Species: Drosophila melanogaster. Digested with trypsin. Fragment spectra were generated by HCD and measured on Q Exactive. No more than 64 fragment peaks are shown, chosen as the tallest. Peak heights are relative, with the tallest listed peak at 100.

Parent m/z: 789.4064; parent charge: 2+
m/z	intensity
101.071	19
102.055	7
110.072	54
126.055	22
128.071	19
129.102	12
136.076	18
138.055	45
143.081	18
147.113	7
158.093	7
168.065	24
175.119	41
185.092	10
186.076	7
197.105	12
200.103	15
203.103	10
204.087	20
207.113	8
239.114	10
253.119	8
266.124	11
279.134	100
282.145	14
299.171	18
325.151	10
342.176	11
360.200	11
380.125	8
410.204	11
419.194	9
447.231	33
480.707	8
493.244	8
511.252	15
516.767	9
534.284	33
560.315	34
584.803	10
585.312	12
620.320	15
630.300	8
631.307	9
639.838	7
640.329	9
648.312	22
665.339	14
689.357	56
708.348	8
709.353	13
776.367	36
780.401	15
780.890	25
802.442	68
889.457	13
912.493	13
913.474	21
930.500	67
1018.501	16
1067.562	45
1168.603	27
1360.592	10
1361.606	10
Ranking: {"[-17.0265]-QVAQTHQIEISGQR": "99%"}
Mods: cyclisation to pyroglutamate on the N-terminus
Theoretical neutral mass: 1576.7958 Da
Error: +1.6 ppm
Share of listed intensity explained: 63%
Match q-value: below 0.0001
Species: Drosophila melanogaster
Ion assignments:
- 175.119: y1
- 360.200: y3
- 447.231: y4
- 560.315: y5
- 689.357: y6
- 802.442: y7
- 930.500: y8
- 1067.562: y9
- 534.284: y9++
- 1168.603: y10
- 584.803: y10++
- 282.145: b3
- 410.204: b4
- 511.252: b5
- 648.312: b6
- 776.367: b7
- 889.457: b8
- 1018.501: b9
- 158.093: y1-NH3
- 912.493: y8-H2O
- 913.474: y8-NH3
- 639.838: y11-H2O++
- 640.329: y11-NH3++
- 493.244: b5-H2O
- 630.300: b6-H2O
- 620.320: a6
- 780.401: prec-H2O++
- 780.890: prec-NH3++
- 200.103: int. AQ
- 239.114: int. TH
- 266.124: int. HQ
- 299.171: int. VAQ
- 101.071: immonium Q
- 102.055: immonium E
- 110.072: immonium H